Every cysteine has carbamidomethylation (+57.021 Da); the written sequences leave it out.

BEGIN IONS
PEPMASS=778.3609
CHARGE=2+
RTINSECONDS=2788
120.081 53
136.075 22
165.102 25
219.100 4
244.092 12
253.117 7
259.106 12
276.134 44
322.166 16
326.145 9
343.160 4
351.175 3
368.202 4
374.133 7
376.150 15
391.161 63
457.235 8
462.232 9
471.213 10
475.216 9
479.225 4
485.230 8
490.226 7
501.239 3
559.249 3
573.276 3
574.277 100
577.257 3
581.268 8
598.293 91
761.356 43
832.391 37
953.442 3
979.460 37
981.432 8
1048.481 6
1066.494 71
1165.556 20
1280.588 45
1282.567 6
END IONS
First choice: FQDVSFAYPNRPD, almost certain, 99%
Elemental formula: C71H98N18O22
Calculated mass: 1554.7103 Da
Precursor mass error: -2.0 ppm
Cleavages seen: 8 of 12
Observed mass: 1554.707 Da
Interpreted peaks:
120.08  immonium F
136.08  immonium Y
244.09  internal-QD
259.11  b2-NH3
276.13  b2
343.16  internal-QDV
368.20  internal-PNR
374.13  b3-NH3
391.16  b3
462.23  a4
479.23  internal-FAYP
490.23  b4
501.24  y4
559.25  b5-H2O
574.28  y10-H2O^2
577.26  b5
581.27  y5-NH3
598.29  y5
761.36  y6
832.39  y7
979.46  y8
1048.48  y9-H2O
1066.49  y9
1165.56  y10
1280.59  y11

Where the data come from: Organism of origin: Homo sapiens. Frag. method: HCD.